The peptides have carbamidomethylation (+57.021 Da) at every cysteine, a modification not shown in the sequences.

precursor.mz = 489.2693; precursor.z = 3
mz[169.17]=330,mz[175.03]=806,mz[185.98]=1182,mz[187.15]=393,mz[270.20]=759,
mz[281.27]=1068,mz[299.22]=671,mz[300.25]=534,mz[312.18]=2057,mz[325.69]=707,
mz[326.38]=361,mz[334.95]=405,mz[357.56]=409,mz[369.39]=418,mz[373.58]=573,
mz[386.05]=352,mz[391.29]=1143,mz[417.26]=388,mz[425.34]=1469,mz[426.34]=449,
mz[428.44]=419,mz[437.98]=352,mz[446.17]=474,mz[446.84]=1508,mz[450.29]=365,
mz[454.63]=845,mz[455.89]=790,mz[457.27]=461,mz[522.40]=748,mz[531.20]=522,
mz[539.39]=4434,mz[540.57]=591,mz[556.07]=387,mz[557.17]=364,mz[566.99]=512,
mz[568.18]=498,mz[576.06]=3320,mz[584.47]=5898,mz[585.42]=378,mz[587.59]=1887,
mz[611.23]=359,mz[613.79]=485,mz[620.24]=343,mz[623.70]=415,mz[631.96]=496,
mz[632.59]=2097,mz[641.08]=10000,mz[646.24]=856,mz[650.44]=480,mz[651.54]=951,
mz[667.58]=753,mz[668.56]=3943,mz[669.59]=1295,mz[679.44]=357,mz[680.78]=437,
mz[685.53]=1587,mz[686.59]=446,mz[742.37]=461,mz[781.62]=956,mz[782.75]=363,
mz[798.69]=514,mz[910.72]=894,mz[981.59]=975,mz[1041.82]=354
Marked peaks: 175.03: y1+, 312.18: y2+, 425.34: y3+, 539.39: y4+, 668.56: y5+, 781.62: y6+, 910.72: y7+, 981.59: y8+, 584.47: y9++, 641.08: y10++, 185.98: b2+, 299.22: b3+, 685.53: b6+, 798.69: b7+, 646.24: b11++, 522.40: y4-NH3+, 650.44: y5-H2O+, 651.54: y5-NH3+, 446.84: y7-H2O++, 169.17: b2-NH3+, 281.27: b3-H2O+, 426.34: y3+ 13C, 540.57: y4+ 13C, 669.59: y5+ 13C, 686.59: b6+ 13C, 782.75: y6+ 13C
Matches:
1. GKLWAEIENLHR, 99%
Mods: none
Intensity explained: 64%
Backbone bonds with an ion: 10 of 11
Measured neutral mass: 1464.786 Da
Order not fixed by the main ion series: G1-K2

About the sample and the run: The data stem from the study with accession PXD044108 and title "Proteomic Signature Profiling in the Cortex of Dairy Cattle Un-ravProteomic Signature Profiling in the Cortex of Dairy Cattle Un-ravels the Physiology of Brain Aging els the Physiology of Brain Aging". Sample species: Bos taurus. The sample: material: brain cortex; health: healthy; treatment: adult (7-12 years). Peptides were produced with trypsin as the protease. Setup: LTQ Orbitrap, CID. Fragment m/z values are accurate only to about 0.5.